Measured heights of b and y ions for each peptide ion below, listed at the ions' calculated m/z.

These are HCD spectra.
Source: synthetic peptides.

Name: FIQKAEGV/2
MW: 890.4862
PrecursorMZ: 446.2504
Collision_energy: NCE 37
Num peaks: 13
118.086 59 y1
175.108 54 y2
261.160 28 b2
304.150 11 y3
372.716 3 y7²⁺
375.187 10 y4
389.218 12 b3
503.282 100 y5
588.350 8 b5
631.341 54 y6
717.393 2 b6
744.425 10 y7
774.414 2 b7

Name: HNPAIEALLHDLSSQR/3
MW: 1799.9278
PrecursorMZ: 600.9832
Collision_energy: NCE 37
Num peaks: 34
175.119 14 y1
252.109 100 b2
267.145 1 b5²⁺
303.178 3 y2
331.666 4 b6²⁺
367.185 3 b7²⁺
390.210 5 y3
420.199 8 b4
421.709 31 y7²⁺
477.242 17 y4
478.251 9 y8²⁺
533.283 7 b5
534.793 2 y9²⁺
570.312 6 y10²⁺
590.326 56 y5
606.312 2 b11²⁺
634.833 6 y11²⁺
662.326 14 b6
691.375 7 y12²⁺
705.353 61 y6
706.370 20 b13²⁺
726.894 4 y13²⁺
733.363 20 b7
775.420 15 y14²⁺
832.442 1 y15²⁺
842.411 70 y7
846.447 10 b8
955.496 37 y8
959.531 3 b9
1068.580 17 y9
1139.617 20 y10
1268.659 18 y11
1381.743 7 y12
1452.781 3 y13

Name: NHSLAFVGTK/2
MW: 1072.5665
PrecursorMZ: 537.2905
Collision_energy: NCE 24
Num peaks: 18
147.113 8 y1
248.160 4 y2
252.109 93 b2
305.182 11 y3
339.141 12 b3
404.250 6 y4
452.225 4 b4
464.238 1 b9²⁺
480.269 46 y9²⁺
523.262 5 b5
551.319 6 y5
622.356 14 y6
670.331 5 b6
735.440 25 y7
769.399 6 b7
822.472 100 y8
826.421 3 b8
927.468 3 b9

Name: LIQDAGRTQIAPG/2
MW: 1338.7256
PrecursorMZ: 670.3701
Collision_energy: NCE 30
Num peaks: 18
173.092 100 y2
227.175 11 b2
244.129 19 y3
355.234 4 b3
470.261 3 b4
485.272 1 y5
492.267 13 b9²⁺
541.298 1 b5
548.809 5 b10²⁺
754.421 2 b7
799.442 5 y8
855.468 2 b8
870.479 9 y9
983.527 14 b9
985.506 9 y10
1096.611 13 b10
1113.565 11 y11
1167.648 57 b11

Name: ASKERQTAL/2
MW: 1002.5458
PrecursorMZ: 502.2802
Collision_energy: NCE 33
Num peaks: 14
132.102 67 y1
159.076 24 b2
203.139 25 y2
401.214 48 b7²⁺
423.246 70 y7²⁺
436.733 57 b8²⁺
466.762 37 y8²⁺
572.315 19 b5
588.346 29 y5
717.389 100 y6
801.421 93 b7
845.484 53 y7
872.458 28 b8
932.516 24 y8

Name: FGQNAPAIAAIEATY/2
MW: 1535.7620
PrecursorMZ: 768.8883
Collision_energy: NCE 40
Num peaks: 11
182.081 100 y1
205.097 16 b2
283.129 79 y2
333.156 36 b3
447.199 20 b4
518.236 44 b5
615.289 8 b6
686.326 45 b7
799.410 30 b8
870.447 21 b9
941.484 31 b10

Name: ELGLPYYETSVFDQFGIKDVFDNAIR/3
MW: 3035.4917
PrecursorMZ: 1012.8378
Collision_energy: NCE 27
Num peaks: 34
175.119 13 y1
243.134 18 b2
300.155 89 b3
413.239 18 b4
473.283 29 y4
539.288 5 y9²⁺
588.310 5 y5
697.875 5 y12²⁺
735.378 8 y6
761.904 12 y13²⁺
819.418 16 y14²⁺
834.447 15 y7
836.419 3 b7
892.952 24 y15²⁺
942.486 9 y16²⁺
949.474 11 y8
965.461 3 b8
986.002 16 y17²⁺
1036.526 27 y18²⁺
1077.569 13 y9
1101.047 28 y19²⁺
1102.033 30 b19²⁺
1151.568 4 b20²⁺
1182.579 33 y20²⁺
1225.102 3 b21²⁺
1247.674 8 y11
1264.111 8 y21²⁺
1312.637 100 y22²⁺
1394.743 11 y12
1397.690 4 y24²⁺
1399.678 4 b12
1522.801 15 y13
1637.828 8 y14
1784.897 8 y15